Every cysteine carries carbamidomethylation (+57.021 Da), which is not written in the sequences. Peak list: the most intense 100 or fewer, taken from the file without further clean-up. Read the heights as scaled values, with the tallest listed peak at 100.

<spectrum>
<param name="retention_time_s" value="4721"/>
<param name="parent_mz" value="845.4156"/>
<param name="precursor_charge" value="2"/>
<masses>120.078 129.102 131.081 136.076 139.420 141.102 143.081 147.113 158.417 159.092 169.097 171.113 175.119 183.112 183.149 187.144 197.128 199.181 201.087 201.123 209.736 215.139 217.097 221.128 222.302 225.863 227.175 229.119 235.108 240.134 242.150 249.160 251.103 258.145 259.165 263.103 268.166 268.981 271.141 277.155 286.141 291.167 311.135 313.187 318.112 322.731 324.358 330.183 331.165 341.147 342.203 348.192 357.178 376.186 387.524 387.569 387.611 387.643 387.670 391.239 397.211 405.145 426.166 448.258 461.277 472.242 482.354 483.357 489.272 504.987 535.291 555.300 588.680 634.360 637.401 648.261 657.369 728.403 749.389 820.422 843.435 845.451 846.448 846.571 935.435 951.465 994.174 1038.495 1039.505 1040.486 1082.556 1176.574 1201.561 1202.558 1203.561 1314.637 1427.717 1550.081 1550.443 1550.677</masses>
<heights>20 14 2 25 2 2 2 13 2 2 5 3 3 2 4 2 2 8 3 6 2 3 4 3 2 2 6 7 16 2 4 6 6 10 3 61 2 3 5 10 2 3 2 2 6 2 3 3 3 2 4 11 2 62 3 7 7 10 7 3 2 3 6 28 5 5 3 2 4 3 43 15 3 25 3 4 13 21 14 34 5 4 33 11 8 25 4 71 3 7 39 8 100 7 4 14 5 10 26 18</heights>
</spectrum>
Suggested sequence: FDIIYSMADVSGLMK [firm]
Modified residues: none; Calculated mass: 1688.8154 Da; Bond coverage: 12 of 14; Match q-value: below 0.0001
Annotated peaks:
129.102: y1-H2O
136.076: Imm-Y
147.113: y1
171.113: internal GL
199.181: internal II-CO
201.123: internal DI-CO
227.175: internal II
229.119: internal DI
235.108: a2
240.134: internal SGL-H2O
249.160: internal IY-CO
251.103: internal YS
258.145: internal SGL
263.103: b2
277.155: internal IY
286.141: internal ADV
318.112: internal MAD
342.203: internal DII
348.192: a3
376.186: b3
391.239: y3
405.145: internal SMAD
448.258: y4
461.277: a4
489.272: b4
535.291: y5
634.360: y6
749.389: y7
820.422: y8
951.465: y9
1038.495: y10
1039.505: y10 isotope
1201.561: y11
1202.558: y11 isotope
1203.561: y11 2nd isotope
1314.637: y12
1427.717: y13

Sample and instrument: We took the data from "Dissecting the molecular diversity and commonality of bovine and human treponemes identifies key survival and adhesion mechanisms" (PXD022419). Conditions of this sample: organism: Treponema phagedenis; material: cell pellet. Digestion was done with trypsin. The data come from Q Exactive.